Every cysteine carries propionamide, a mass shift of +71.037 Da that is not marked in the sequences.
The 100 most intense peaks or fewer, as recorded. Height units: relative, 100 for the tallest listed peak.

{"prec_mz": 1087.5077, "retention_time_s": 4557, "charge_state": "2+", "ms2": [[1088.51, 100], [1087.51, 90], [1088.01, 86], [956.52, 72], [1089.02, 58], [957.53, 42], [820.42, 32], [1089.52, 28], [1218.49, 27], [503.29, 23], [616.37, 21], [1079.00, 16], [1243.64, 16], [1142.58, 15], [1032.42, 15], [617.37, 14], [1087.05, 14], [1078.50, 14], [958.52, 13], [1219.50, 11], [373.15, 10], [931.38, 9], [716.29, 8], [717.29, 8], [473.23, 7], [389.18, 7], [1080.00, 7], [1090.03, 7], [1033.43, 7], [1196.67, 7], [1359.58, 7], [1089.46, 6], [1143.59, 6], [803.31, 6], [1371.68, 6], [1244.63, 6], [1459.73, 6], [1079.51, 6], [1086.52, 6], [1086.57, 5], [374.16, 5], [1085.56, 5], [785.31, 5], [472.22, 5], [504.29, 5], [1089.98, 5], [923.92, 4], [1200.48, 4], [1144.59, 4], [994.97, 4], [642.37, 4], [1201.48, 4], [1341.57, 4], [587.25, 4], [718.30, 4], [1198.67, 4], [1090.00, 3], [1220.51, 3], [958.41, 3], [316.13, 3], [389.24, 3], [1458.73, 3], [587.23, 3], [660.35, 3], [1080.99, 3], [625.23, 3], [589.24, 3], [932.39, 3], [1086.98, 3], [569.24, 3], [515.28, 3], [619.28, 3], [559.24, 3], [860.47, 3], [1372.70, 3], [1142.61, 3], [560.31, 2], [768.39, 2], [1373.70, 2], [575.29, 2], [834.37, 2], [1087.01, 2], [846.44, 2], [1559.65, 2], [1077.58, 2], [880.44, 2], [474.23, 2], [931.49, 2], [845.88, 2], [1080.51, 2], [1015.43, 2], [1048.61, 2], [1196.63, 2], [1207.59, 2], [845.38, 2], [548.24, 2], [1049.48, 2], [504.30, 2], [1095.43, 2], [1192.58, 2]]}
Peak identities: 389.24 = y3 +ELK | 503.29 = y5 +GG | 616.37 = y6 +L | 956.52 = y9 +PGW | 1085.56 = y10 +E | 1142.58 = y11 +G | 1243.64 = y12 +T | 1371.68 = y13 +Q | 1458.73 = y14 +S | 373.15 = b3 +GEW | 472.22 = b4 +V | 587.25 = b5 +D | 716.29 = b6 +E | 803.31 = b7 +S | 931.38 = b8 +Q | 1032.42 = b9 +T | 1089.46 = b10 +G | 1218.49 = b11 +E | 569.24 = b5-H2O | 785.31 = b7-H2O | 1200.48 = b11-H2O | 1078.50 = parent-H2O++ | 1087.51 = parent++ | 316.13 = EW internal | 374.16 = b3 isotope | 504.29 = y5 isotope | 617.37 = y6 isotope | 717.29 = b6 isotope | 718.30 = b6 2nd isotope | 932.39 = b8 isotope | 957.53 = y9 isotope | 958.52 = y9 2nd isotope | 1079.00 = parent-H2O++ isotope | 1079.51 = parent-H2O++ 2nd isotope | 1080.00 = parent-H2O++ 3rd isotope | 1086.57 = y10 isotope | 1088.01 = parent++ isotope | 1088.51 = parent++ 2nd isotope | 1089.02 = parent++ 3rd isotope | 1219.50 = b11 isotope | 1220.51 = b11 2nd isotope | 1244.63 = y12 isotope
Candidate: GEWVDESQTGEPGWLGGELK
Confidence: 99%
Explained intensity: 75%; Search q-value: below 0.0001; Protein: Intersectin-1 (ITSN1, Q15811); Observed mass: 2173.001 Da; Order taken from the database: G1-W3, P12-W14, E18-K20

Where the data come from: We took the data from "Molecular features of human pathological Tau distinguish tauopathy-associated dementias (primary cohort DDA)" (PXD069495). Sample source (organism): Homo sapiens. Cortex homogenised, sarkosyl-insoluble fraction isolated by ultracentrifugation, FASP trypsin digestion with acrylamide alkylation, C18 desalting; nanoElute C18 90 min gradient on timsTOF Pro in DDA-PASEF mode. Sample conditions: material: cerebral cortex; clinical group: chronic traumatic encephalopathy; extract: sarkosyl-insoluble fraction. Cleavage enzyme: trypsin. MS used: timsTOF Pro.